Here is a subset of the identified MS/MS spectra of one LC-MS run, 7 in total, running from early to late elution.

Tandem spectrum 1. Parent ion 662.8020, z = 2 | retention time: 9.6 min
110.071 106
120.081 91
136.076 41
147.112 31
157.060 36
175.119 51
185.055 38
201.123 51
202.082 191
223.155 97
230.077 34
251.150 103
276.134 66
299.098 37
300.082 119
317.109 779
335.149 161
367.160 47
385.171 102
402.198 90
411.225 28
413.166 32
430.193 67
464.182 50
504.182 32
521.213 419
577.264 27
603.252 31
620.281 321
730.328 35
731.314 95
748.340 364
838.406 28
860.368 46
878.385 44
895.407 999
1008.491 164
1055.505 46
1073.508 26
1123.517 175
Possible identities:
  SNDIFQVGEC(cam)R | confident
Backbone bonds with an ion: 8 of 10
Residues the ladder does not order: S1-N2, G8-E9
Ion assignments: Imm-F (120.081), y1 (175.119), b2-NH3 (185.055), b2 (202.082), internal ND (230.077), internal FQ (276.134), b3-H2O (299.098), b3-NH3 (300.082), b3 (317.109), y2 (335.149), a4 (402.198), b4-NH3 (413.166), b4 (430.193), y4-NH3 (504.182), y4 (521.213), b5 (577.264), y5-NH3 (603.252), y5 (620.281), y6-H2O (730.328), y6-NH3 (731.314), y6 (748.340), y7-NH3 (878.385), y7 (895.407), y8 (1008.491), y9 (1123.517)

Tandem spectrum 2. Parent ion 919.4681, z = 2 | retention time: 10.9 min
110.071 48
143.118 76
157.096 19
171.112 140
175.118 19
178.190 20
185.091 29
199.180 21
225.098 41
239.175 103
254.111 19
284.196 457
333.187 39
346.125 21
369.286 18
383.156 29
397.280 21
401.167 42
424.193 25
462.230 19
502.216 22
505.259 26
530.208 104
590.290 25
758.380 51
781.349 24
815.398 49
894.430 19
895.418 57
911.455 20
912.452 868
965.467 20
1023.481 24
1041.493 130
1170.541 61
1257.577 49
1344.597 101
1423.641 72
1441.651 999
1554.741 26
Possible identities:
  GLLLPSSEEPGPAQEASR | confident
Backbone bonds with an ion: 14 of 17
Residues the ladder does not order: G1-L2, P12-A13, A16-S17
Ion assignments: a2 (143.118), internal PS-CO (157.096), b2 (171.112), y1 (175.118), internal PS (185.091), b3 (284.196), y3 (333.187), internal SEE (346.125), a4 (369.286), b4 (397.280), internal PSSE (401.167), y4 (462.230), internal PSSEE (530.208), y5 (590.290), y7 (758.380), y8 (815.398), y9-NH3 (895.418), y9 (912.452), y10-H2O (1023.481), y10 (1041.493), y11 (1170.541), y12 (1257.577), y13 (1344.597), y14-H2O (1423.641), y14 (1441.651), y15 (1554.741)

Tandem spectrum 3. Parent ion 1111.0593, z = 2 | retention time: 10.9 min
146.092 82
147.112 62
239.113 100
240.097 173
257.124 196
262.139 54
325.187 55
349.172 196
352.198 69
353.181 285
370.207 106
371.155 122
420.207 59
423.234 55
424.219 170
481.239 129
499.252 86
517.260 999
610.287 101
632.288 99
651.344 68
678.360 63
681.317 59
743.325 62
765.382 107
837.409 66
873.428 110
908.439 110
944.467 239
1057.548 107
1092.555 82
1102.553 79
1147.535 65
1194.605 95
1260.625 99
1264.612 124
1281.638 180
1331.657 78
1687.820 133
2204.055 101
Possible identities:
  QQLAGEAEISHLALQDPASDK | confident
Backbone bonds with an ion: 13 of 20
Residues the ladder does not order: A4-I9, L14-Q15
Ion assignments: y1 (147.112), b2-H2O (239.113), b2-NH3 (240.097), b2 (257.124), y2 (262.139), y3 (349.172), b3-H2O (352.198), b3-NH3 (353.181), b3 (370.207), internal DPAS (371.155), y4 (420.207), b4-H2O (423.234), b4-NH3 (424.219), b5-NH3 (481.239), y5-H2O (499.252), y5 (517.260), b6-NH3 (610.287), y6 (632.288), b7-NH3 (681.317), y7-NH3 (743.325), y8 (873.428), y9 (944.467), y10 (1057.548), b11-NH3 (1147.535), y11 (1194.605), b12-NH3 (1260.625), y12-NH3 (1264.612), y12 (1281.638), b13-NH3 (1331.657), b16-NH3 (1687.820)

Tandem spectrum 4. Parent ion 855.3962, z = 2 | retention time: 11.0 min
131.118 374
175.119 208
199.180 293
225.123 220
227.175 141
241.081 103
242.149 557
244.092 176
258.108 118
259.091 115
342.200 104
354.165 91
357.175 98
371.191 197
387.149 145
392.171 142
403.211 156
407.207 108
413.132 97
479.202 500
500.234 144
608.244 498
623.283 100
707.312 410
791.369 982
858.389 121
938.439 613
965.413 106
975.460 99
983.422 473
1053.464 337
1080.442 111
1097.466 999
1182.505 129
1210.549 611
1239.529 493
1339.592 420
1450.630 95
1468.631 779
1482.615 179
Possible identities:
  LQEELNEFVESGC(cam)R | confident
Backbone bonds with an ion: 10 of 13
Residues the ladder does not order: L1-Q2, E7-F8, G12-C13
Ion assignments: y1 (175.119), b2-NH3 (225.123), internal EE-H2O (241.081), b2 (242.149), internal NE (244.092), internal QE (258.108), internal EE (259.091), b3-NH3 (354.165), internal ELN (357.175), b3 (371.191), internal QEE (387.149), y3 (392.171), y4 (479.202), b4 (500.234), y5 (608.244), y6 (707.312), y8-H2O (965.413), y8 (983.422), y9-NH3 (1080.442), y9 (1097.466), y10 (1210.549), y11 (1339.592), y12-H2O (1450.630), y12 (1468.631)

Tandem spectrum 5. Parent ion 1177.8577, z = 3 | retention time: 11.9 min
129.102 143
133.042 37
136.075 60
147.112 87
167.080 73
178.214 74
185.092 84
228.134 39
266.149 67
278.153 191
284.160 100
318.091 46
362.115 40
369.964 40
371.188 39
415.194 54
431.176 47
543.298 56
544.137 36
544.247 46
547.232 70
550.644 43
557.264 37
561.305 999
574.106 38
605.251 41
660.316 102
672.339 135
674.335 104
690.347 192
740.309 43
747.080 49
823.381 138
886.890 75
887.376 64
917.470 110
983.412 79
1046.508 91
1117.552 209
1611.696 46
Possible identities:
  TKDSDIYC(cam)TLNDSNPSLC(cam)NSEAENIEPSVMK | fairly confident
Backbone bonds with an ion: 11 of 30
Residues the ladder does not order: T1-D5, T9-E21, N24-I25, P27-V29
Ion assignments: y1-H2O (129.102), Imm-C(cam) (133.042), Imm-Y (136.075), y1 (147.112), internal PS-H2O (167.080), internal PS (185.092), internal LN (228.134), internal PSV-H2O (266.149), y2 (278.153), internal PSV (284.160), internal DSD (318.091), internal DSDI (431.176), y5-H2O (543.298), b5 (547.232), y5 (561.305), b6 (660.316), y6-H2O (672.339), y6 (690.347), b7 (823.381), y8 (917.470), b8 (983.412), y9 (1046.508), y10 (1117.552)

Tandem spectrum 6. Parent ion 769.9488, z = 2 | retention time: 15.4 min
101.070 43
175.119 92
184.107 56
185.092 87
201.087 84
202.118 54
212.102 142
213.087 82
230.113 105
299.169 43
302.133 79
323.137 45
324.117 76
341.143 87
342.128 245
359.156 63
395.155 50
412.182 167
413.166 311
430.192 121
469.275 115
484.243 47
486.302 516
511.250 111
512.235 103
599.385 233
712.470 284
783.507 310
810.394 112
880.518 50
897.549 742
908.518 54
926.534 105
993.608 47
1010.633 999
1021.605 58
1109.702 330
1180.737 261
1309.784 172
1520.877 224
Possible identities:
  QTEAVLNALLPTLR | confident
Backbone bonds with an ion: 10 of 13
Residues the ladder does not order: Q1-T2, P11-L13
Ion assignments: a1 (101.070), y1 (175.119), internal EA (201.087), a2 (202.118), b2-H2O (212.102), b2-NH3 (213.087), b2 (230.113), internal LNA (299.169), internal TEA (302.133), b3-H2O (341.143), b3-NH3 (342.128), b3 (359.156), b4-H2O (412.182), b4-NH3 (413.166), b4 (430.192), y4-NH3 (469.275), y4 (486.302), b5-H2O (511.250), b5-NH3 (512.235), y5 (599.385), y6 (712.470), y7 (783.507), b8-NH3 (810.394), y8-NH3 (880.518), y8 (897.549), y9-NH3 (993.608), y9 (1010.633), y10 (1109.702), y11 (1180.737), y12 (1309.784)

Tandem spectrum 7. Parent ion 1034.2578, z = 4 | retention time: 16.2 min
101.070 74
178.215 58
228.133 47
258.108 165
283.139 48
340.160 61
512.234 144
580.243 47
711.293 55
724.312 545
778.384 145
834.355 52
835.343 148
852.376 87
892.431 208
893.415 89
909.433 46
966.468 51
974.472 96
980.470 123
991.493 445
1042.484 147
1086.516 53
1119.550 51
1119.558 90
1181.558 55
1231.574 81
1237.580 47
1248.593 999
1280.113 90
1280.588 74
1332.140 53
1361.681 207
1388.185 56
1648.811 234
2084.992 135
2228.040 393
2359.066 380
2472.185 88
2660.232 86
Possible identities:
  GPQGPGGGGINVQEILTSIMGSPNSHPSEELLKQPDYSDK | fairly confident
Backbone bonds with an ion: 19 of 39
Residues the ladder does not order: G1-Q3, P5-I10, G21-S22, P23-H26, P27-L32, P35-D36, Y37-K40
Ion assignments: Imm-Q (101.070), internal IN (228.133), internal QE (258.108), b3 (283.139), b4 (340.160), y4 (512.234), y6 (724.312), b10 (778.384), y7-H2O (834.355), y7-NH3 (835.343), y7 (852.376), b11 (892.431), b12-NH3 (974.472), y8 (980.470), b12 (991.493), y18++ (1042.484), y30+++ (1119.550), b13 (1119.558), b14-NH3 (1231.574), b14 (1248.593), y23++ (1280.113), b15 (1361.681), y14 (1648.811), y20 (2228.040), y21 (2359.066), y22 (2472.185), y24 (2660.232)

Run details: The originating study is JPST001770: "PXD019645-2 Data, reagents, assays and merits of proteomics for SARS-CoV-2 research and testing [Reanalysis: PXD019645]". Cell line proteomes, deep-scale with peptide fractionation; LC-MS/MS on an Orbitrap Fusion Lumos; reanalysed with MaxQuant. Cleaved with trypsin. Instrument = Orbitrap Fusion Lumos.